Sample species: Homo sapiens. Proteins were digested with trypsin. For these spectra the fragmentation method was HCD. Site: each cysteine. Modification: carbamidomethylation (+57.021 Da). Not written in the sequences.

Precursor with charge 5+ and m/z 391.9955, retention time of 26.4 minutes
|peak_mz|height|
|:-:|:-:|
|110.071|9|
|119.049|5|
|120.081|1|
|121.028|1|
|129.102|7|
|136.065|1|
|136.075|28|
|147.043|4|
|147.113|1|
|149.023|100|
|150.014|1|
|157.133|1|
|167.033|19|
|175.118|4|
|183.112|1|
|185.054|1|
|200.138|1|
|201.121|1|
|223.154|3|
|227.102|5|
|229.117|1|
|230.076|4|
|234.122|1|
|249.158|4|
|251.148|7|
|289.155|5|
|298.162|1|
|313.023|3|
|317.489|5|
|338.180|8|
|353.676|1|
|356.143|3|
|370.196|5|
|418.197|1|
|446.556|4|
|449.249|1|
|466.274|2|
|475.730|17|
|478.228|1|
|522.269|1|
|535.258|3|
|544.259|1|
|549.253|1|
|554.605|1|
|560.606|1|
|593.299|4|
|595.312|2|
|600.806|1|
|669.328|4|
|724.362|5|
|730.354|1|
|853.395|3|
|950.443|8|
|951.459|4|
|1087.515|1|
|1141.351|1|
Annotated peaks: 110.071: immonium H, 136.075: immonium Y, 175.118: y1, 249.158: a2, 289.155: y4-18^2, 298.162: y4^2, 317.489: y7^3, 338.180: y2, 353.676: y5-18^2, 356.143: internal PEE, 418.197: y6-18^2, 446.556: y10^3, 449.249: y3-17, 466.274: y3, 475.730: y7^2, 522.269: y12^3, 535.258: y8-18^2, 544.259: y8^2, 560.606: y13^3, 595.312: y4, 600.806: y9^2, 669.328: y10^2, 724.362: y5, 853.395: y6, 950.443: y7, 1087.515: y8
Match: YLDNIHLHPEEEKYR - almost certain
Modified residues: none; Formula: C88H130N24O27; Calculated mass: 1954.9537 Da; Mass error: -6.4 ppm; Taxon: Homo sapiens; Precursor neutral mass: 1954.941 Da